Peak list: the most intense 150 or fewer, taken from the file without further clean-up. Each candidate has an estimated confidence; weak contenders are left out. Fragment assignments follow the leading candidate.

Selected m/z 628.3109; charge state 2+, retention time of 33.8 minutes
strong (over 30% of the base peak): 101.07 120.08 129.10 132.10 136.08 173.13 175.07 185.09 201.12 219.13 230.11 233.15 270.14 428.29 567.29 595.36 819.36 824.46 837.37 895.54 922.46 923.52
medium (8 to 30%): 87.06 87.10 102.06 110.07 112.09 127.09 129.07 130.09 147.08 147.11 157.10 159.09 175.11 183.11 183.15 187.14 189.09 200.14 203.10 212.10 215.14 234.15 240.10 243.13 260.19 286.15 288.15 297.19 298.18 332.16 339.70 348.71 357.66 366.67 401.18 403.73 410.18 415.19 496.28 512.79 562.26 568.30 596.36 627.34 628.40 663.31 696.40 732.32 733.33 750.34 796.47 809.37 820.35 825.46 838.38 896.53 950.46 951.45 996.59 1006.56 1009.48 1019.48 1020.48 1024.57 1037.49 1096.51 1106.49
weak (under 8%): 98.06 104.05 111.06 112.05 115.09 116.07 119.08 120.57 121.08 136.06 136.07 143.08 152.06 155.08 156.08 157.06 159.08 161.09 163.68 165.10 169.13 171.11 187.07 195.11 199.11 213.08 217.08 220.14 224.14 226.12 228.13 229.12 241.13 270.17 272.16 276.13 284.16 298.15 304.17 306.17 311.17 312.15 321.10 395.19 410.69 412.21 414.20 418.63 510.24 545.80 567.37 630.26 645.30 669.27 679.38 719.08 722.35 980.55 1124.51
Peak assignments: 132.10 (y1 +L) | 219.13 (y2 +S) | 306.17 (y3 +S) | 286.15 (b2 +RE) | 415.19 (b3 +E) | 562.26 (b4 +F) | 663.31 (b5 +T) | 332.16 (b5++) | 750.34 (b6 +S) | 837.37 (b7 +S) | 950.46 (b8 +L) | 1037.49 (b9 +S) | 1124.51 (b10 +S) | 201.12 (y2-H2O) | 288.15 (y3-H2O) | 645.30 (b5-H2O) | 732.32 (b6-H2O) | 366.67 (b6-H2O++) | 819.36 (b7-H2O) | 410.18 (b7-H2O++) | 1019.48 (b9-H2O) | 510.24 (b9-H2O++) | 722.35 (a6) | 809.37 (a7) | 922.46 (a8) | 1009.48 (a9) | 102.06 (Imm-E) | 112.09 (Imm-R-NH3) | 120.08 (Imm-F) | 121.08 (Imm-F isotope) | 220.14 (y2 isotope) | 410.69 (b7-H2O++ isotope) | 733.33 (b6-H2O isotope) | 951.45 (b8 isotope) | 1020.48 (b9-H2O isotope)
Peptide matches:
1. REEFTSSLSSL | 99%
PTMs: none
Elemental formula: C53H86N14O21
Monoisotopic mass: 1254.6092 Da
Precursor mass error: -1.6 ppm
Bonds covered: 9 of 10
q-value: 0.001
Neutral mass: 1254.607 Da

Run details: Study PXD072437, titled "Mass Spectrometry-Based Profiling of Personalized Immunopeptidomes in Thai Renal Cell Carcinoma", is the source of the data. Derived from Homo sapiens. The sample: material: kidney tumour tissue; clinical group: renal cell carcinoma; extract: HLA class I immunopeptides (W6/32 immunoprecipitation); fraction: 4. The experiment did not involve protease digestion of the sample. The instrument used was Q Exactive HF.